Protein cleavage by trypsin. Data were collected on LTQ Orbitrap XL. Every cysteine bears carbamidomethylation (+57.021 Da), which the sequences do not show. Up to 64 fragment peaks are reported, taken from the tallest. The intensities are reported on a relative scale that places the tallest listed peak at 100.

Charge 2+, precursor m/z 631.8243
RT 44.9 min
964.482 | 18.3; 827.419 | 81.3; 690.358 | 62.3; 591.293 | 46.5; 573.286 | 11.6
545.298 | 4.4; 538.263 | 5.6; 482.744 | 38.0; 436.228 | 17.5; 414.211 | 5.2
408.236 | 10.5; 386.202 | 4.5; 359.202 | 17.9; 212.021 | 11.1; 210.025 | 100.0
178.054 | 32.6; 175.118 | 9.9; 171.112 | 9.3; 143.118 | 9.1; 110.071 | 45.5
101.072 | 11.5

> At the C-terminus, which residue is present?
R, arginine.

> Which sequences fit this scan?
- GIQHHVTMPSR: confident

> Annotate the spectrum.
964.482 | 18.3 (y8); 827.419 | 81.3 (y7); 690.358 | 62.3 (y6); 591.293 | 46.5 (y5); 573.286 | 11.6 (b5)
545.298 | 4.4 (?); 538.263 | 5.6 (y9-17(2+)); 482.744 | 38.0 (y8(2+)); 436.228 | 17.5 (b4); 414.211 | 5.2 (y7(2+))
408.236 | 10.5 (a4); 386.202 | 4.5 (?); 359.202 | 17.9 (y3); 212.021 | 11.1 (?); 210.025 | 100.0 (?)
178.054 | 32.6 (?); 175.118 | 9.9 (y1); 171.112 | 9.3 (b2); 143.118 | 9.1 (a2); 110.071 | 45.5 (imm H)
101.072 | 11.5 (imm Q)

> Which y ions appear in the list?
y1, y3, y5, y6, y7 and y8.